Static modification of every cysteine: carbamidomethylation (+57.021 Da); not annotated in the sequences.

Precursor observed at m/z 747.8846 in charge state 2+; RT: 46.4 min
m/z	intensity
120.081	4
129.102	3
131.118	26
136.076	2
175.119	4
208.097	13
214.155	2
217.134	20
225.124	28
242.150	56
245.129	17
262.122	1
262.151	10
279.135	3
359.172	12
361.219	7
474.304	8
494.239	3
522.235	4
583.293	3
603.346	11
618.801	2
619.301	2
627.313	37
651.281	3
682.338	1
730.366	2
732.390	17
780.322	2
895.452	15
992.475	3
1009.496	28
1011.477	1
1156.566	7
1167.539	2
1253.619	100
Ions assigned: imm. F at 120.081, imm. Y at 136.076, y1 at 175.119, a2 at 214.155, PF-CO internal at 217.134, b2-NH3 at 225.124, b2 at 242.150, PF internal at 245.129, y2 at 262.151, PFN internal at 359.172, y3 at 361.219, y4 at 474.304, PFNY internal at 522.235, b5-NH3 at 583.293, y5 at 603.346, y10-NH3^2 at 618.801, y10-NH3^2 iso1 at 619.301, y10^2 at 627.313, PFNYE internal at 651.281, y11-H2O^2 at 682.338, y6 at 732.390, PFNYEE internal at 780.322, y7 at 895.452, y8-NH3 at 992.475, y8 at 1009.496, y9 at 1156.566, y10 at 1253.619
Putative IDs:
  LQPFNYEEIVSR - 0.99
PTMs: none
Chemical formula: C68H103N17O21
Calculated monoisotopic mass: 1493.7514 Da
Error: +2.1 ppm
Bonds covered: 10 of 11
Protein match: Epidermal growth factor-like protein 6 (EGFL6, Q8IUX8)
Species: Homo sapiens

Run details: organism=Homo sapiens. Peptide fragmentation: HCD.